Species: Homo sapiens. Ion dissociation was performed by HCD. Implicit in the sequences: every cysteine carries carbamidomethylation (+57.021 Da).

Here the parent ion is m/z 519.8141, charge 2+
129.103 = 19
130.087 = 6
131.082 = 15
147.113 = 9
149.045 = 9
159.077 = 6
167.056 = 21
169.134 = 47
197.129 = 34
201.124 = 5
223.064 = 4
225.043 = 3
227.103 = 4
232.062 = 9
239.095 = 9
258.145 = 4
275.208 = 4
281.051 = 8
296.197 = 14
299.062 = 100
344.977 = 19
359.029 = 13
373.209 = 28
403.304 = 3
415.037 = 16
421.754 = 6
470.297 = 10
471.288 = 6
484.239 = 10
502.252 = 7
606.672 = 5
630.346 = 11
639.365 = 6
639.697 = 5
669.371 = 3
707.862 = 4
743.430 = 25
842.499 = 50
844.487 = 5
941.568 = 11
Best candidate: PVVLKEPEK (almost certain, 99%)
Chemical formula: C48H83N11O14 | Monoisotopic mass: 1037.6121 Da | Bond coverage: 7 of 8 | Protein: Cas scaffolding protein family member 4 (CASS4, Q9NQ75) | Species: Homo sapiens | Observed mass: 1037.614 Da
Annotation:
842.499 y7
169.134 a2
197.129 b2
373.209 y3
743.430 y6
129.103 y1-H2O
296.197 b3
630.346 y5
941.568 y8
470.297 int. VLKE
484.239 y4-H2O
147.113 y1
502.252 y4
471.288 y8++
130.087 y1-NH3
421.754 y7++
227.103 int. EP
258.145 y2-H2O